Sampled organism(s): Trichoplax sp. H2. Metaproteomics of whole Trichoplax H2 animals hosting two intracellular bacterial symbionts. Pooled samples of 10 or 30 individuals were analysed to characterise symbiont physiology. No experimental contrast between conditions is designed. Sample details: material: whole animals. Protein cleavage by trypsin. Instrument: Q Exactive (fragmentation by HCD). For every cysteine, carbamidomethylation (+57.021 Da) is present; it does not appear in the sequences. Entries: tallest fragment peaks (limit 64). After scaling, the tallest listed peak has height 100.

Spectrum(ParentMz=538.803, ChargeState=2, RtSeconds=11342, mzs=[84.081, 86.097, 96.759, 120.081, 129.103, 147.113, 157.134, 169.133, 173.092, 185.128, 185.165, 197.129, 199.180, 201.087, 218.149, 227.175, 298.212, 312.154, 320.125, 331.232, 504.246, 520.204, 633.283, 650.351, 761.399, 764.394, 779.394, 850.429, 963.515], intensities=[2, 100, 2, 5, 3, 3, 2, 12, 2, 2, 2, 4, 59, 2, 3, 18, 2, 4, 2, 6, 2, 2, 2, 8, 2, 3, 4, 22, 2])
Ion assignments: y1 147.113, y2 218.149, y3 331.232, y6 650.351, y7 779.394, y8 850.429, y9 963.515, b2 227.175, b3 298.212, y1-H2O 129.103, a2 199.180, internal-IA-CO 157.134, internal-AE-CO 173.092, internal-IA 185.128, internal-AE 201.087, internal-GFD 320.125, immonium K-NH3 84.081, immonium L/I 86.097, immonium F 120.081
Possible peptides:
- IIAEGFDLAK: confident, 99%
Mods: none; Calculated mass: 1075.5914 Da; Precursor neutral mass: 1075.591 Da; Residues the ladder does not order: G5-D7